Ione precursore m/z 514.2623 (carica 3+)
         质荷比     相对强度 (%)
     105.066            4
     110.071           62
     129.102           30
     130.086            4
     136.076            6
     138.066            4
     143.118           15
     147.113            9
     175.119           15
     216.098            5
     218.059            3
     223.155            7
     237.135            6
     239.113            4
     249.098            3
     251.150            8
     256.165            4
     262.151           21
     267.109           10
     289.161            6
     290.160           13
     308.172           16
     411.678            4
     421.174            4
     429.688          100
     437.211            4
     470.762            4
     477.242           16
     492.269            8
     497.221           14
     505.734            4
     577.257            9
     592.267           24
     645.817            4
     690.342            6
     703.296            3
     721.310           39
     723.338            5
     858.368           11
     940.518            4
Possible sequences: {"(+43.01)-N(+0.98)LKLGIHEDSTNR": "near certain"}
Modified residues: carbamylation on the N-terminus and deamidation on N1
Formula: C63H105N21O24
Theoretical neutral mass: 1539.7641 Da
Precursor error: +0.6 ppm
Bond coverage: 6 of 12
Source protein: Heat shock protein HSP 90-beta (HSP90AB1, P08238)
Precursor neutral mass: 1539.765 Da
Order taken from the database: N1-I6, S10-T11
Assignments:
ion	m/z
H immonium	110.071
y1	175.119
internal-TN	216.098
internal-IH-28	223.155
internal-HE-28	239.113
internal-HE-18	249.098
internal-IH	251.150
internal-HE	267.109
y2	289.161
internal-GIH	308.172
y7-17^2	421.174
y7^2	429.688
internal-GIHE	437.211
y4	477.242
y9-18^2	505.734
y5	592.267
y6-18	703.296
y6	721.310
y7	858.368

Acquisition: The sample comes from Homo sapiens. Recorded for this sample: strain: primary erythroid progenitor (CFU-E) cells; material: whole cell lysate; clinical group: healthy donor; treatment: unstimulated, growth factor deprived; method: label-free LC-MS/MS, Q Exactive. Cleavage enzyme: trypsin. MS2 fragmentation method: HCD.